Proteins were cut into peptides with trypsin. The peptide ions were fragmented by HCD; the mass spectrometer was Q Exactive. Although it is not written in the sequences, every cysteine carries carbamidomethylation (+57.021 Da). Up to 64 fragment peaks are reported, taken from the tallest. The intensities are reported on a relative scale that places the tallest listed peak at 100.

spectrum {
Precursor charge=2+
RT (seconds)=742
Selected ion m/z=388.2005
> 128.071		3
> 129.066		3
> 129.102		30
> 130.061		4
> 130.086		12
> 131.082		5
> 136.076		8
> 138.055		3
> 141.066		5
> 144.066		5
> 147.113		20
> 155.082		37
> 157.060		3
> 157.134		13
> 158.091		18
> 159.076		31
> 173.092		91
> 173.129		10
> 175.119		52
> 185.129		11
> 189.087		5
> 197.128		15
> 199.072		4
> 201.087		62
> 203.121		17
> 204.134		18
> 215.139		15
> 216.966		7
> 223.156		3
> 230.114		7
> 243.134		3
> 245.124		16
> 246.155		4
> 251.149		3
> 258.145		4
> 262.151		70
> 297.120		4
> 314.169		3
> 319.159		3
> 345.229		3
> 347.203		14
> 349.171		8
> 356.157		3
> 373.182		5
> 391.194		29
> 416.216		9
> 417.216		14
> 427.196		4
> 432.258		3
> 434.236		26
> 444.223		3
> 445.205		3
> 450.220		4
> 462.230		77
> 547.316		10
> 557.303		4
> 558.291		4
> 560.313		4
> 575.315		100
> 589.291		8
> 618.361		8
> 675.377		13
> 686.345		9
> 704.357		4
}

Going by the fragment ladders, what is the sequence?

Converting the precursor at m/z 388.2005 (2+) to neutral mass gives 774.386 Da.

Take water plus a proton (19.018) as the start and read the y series from the C-terminus:
y1 175.119: +156.101 = R
y2 262.151: +87.032 = S
y3 391.194: +129.043 = E
y4 462.230: +71.036 = A
y5 575.315: +113.085 = L/I
y6 704.357: +129.042 = E
Step from the last y ion to MH+: 71.04 = A

The b series goes from the N-terminus, and its starting value is a proton (1.007):
b2 201.087: +200.080 = a gap that could be A + E
b3 314.169: +113.082 = L/I

This spectrum was matched to AELAESR, which has a computed mass of 774.387 Da. The mass differences alone cannot distinguish L from I.

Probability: 0.99
Peak labels: 157.134 LA-CO internal, 158.091 y1-NH3, 173.092 a2, 175.119 y1, 185.129 LA internal, 201.087 b2, 215.139 EL-CO internal, 243.134 EL internal, 245.124 y2-NH3, 262.151 y2, 314.169 b3, 373.182 y3-H2O, 391.194 y3, 444.223 y4-H2O, 445.205 y4-NH3, 462.230 y4, 557.303 y5-H2O, 558.291 y5-NH3, 575.315 y5, 686.345 y6-H2O, 704.357 y6